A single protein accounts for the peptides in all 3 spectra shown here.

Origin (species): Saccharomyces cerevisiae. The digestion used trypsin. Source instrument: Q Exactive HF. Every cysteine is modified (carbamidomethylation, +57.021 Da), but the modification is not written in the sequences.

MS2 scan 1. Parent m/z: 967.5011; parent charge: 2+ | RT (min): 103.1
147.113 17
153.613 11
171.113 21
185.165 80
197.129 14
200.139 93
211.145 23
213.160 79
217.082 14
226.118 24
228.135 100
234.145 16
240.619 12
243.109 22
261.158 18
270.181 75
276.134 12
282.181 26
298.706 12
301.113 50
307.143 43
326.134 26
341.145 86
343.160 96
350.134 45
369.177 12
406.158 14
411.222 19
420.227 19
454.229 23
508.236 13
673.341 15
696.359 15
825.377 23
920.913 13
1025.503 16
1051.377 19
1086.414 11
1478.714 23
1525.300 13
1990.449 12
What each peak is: y1+ +K at 147.113; y2+ +C at 307.143; y3+ +I at 420.227; y6+ +FEE at 825.377; y8+ +SI at 1025.503; y12+ at 1478.714; b2+ +VL at 213.160; b3+ +G at 270.181; a2+ at 185.165; int PQD at 341.145; int FEE at 406.158; int PQDL at 454.229
Sequence: VLGVSPQDLSIFEEICK - 0.99

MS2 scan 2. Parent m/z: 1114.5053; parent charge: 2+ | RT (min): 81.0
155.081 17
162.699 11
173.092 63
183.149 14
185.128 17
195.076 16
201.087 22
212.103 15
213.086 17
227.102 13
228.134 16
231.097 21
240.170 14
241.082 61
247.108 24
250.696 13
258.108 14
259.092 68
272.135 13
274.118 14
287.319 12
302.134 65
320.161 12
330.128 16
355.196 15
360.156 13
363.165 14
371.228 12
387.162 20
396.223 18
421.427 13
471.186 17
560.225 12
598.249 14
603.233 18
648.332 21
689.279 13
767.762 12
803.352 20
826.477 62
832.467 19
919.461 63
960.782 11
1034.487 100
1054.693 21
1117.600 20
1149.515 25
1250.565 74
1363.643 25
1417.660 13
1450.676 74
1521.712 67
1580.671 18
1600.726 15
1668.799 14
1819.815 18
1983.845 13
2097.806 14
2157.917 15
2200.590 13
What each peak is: y6+ at 648.332; y8+ +RD at 919.461; y9+ +D at 1034.487; y10+ +D at 1149.515; y11+ +T at 1250.565; y12+ +I at 1363.643; y13+ +S at 1450.676; y14+ +A at 1521.712; y15+ +F at 1668.799; b2+ +TA at 173.092; b3+ +E at 302.134; b5+ +EE at 560.225; b14+ at 1580.671; y3-H2O+ at 363.165; b2-H2O+ at 155.081; b6-H2O+ at 689.279; int AE at 201.087; int DP at 213.086; int EE-CO at 231.097; int EE-H2O at 241.082; int EE at 259.092; int DR at 272.135; int AEE at 330.128; int DDR at 387.162; int PGLQ at 396.223
Sequence: TAEEEFASITDDRDPGLQYA - 0.99

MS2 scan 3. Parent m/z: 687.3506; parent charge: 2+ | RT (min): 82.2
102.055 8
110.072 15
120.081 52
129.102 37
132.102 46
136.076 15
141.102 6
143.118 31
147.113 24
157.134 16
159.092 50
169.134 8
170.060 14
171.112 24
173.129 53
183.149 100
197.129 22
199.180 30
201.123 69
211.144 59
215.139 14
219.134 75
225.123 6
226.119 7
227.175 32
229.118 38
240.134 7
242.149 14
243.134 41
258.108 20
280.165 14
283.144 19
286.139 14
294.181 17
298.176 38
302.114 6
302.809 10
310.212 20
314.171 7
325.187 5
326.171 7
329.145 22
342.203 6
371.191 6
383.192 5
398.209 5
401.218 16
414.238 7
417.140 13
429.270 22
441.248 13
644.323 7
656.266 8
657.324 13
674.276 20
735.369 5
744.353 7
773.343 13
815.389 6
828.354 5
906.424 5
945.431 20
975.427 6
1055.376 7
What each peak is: y1+ +L at 132.102; y2+ +S at 219.134; y4+ +PL at 429.270; b2+ +WD at 302.114; b3+ +D at 417.140; b5+ +KE at 674.276; b6+ +V at 773.343; b8+ +TA at 945.431; y2-H2O+ at 201.123; b5-H2O+ at 656.266; int PLS-H2O at 280.165; int PLS at 298.176; imm(E) at 102.055; imm(W) at 159.092
Sequence: WDDKEVTAPLSL - 0.99

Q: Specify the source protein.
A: Phosphoribosylformylglycinamidine synthase (ADE6, P38972).

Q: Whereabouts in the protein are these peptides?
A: VLGVSPQDLSIFEEICK (592-608), WDDKEVTAPLSL (829-840), TAEEEFASITDDRDPGLQYA (1052-1071).

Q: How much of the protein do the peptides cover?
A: 49/1358 residues (4%).